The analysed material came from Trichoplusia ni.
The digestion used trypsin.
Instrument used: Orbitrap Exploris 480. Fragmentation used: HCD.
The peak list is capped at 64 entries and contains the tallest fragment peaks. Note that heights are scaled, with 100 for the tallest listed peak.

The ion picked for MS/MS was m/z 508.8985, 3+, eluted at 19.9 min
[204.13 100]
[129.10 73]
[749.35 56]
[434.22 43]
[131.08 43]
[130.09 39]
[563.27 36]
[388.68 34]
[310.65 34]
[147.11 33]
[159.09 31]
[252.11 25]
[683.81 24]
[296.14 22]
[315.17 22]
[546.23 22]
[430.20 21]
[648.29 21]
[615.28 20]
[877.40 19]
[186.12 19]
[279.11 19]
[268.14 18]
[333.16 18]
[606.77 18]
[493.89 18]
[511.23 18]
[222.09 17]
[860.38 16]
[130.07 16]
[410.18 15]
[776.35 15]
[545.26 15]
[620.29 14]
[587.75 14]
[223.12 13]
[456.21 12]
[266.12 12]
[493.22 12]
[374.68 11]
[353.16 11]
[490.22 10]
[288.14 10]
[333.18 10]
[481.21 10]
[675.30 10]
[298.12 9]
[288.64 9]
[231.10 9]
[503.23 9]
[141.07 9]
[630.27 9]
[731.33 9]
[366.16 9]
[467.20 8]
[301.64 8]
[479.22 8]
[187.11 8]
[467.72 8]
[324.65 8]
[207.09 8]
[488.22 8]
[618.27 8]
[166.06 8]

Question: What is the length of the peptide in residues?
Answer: The peptide is 12 residues long.

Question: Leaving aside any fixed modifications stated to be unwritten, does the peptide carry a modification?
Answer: Yes, carbamidomethylation on the N-terminus.

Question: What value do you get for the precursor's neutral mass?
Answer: Evaluating 3 × (m/z − 1.00728) gives 1523.674 Da.

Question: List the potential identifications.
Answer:
1. (cam)-THNTHQWETEGK, probability 85%

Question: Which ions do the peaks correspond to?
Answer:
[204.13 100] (y2)
[129.10 73] (y1-H2O)
[749.35 56] (y6)
[434.22 43] (y4)
[131.08 43] (a1)
[130.09 39] (y1-NH3)
[563.27 36] (y5)
[388.68 34] (b6²⁺)
[310.65 34] (?)
[147.11 33] (y1)
[159.09 31] (imm W)
[252.11 25] (internal HN)
[683.81 24] (y11²⁺)
[296.14 22] (b2)
[315.17 22] (y3-H2O)
[546.23 22] (b8²⁺)
[430.20 21] (y7-H2O²⁺)
[648.29 21] (b5)
[615.28 20] (y10²⁺)
[877.40 19] (y7)
[186.12 19] (y2-H2O)
[279.11 19] (?)
[268.14 18] (a2)
[333.16 18] (?)
[606.77 18] (y10-NH3²⁺)
[493.89 18] (?)
[511.23 18] (b4)
[222.09 17] (?)
[860.38 16] (y7-NH3)
[130.07 16] (?)
[410.18 15] (b3)
[776.35 15] (b6)
[545.26 15] (y5-H2O)
[620.29 14] (a5)
[587.75 14] (b9-H2O²⁺)
[223.12 13] (?)
[456.21 12] (y11³⁺)
[266.12 12] (internal HQ)
[493.22 12] (b4-H2O)
[374.68 11] (?)
[353.16 11] (internal HNT)
[490.22 10] (internal HNTH)
[288.14 10] (?)
[333.18 10] (y3)
[481.21 10] (internal NTHQ)
[675.30 10] (y11-NH3²⁺)
[298.12 9] (?)
[288.64 9] (?)
[231.10 9] (internal ET)
[503.23 9] (precursor-NH3³⁺)
[141.07 9] (?)
[630.27 9] (b5-H2O)
[731.33 9] (y6-H2O)
[366.16 9] (?)
[467.20 8] (?)
[301.64 8] (?)
[479.22 8] (?)
[187.11 8] (y2-NH3)
[467.72 8] (?)
[324.65 8] (b5²⁺)
[207.09 8] (?)
[488.22 8] (?)
[618.27 8] (?)
[166.06 8] (?)